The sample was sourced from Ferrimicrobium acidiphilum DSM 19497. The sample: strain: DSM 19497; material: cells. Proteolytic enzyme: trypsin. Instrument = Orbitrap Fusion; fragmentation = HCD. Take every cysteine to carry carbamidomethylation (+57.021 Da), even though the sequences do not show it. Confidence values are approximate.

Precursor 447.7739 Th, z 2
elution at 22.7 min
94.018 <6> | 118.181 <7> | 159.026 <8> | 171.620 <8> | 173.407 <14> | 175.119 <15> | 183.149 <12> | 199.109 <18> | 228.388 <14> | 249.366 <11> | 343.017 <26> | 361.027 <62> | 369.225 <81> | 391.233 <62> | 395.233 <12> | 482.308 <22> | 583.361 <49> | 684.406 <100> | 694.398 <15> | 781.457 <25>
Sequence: LPTTIPPR (high, 99%)
Calculated mass: 893.5335 Da; Precursor mass error: -0.2 ppm; Residues the ladder does not order: none
Assignments: 175.119 [y(1)], 369.225 [y(3)], 482.308 [y(4)], 583.361 [y(5)], 684.406 [y(6)], 781.457 [y(7)], 391.233 [y(7)^2], 395.233 [b(4)-18], 183.149 [a(2)], 199.109 [internal-PT]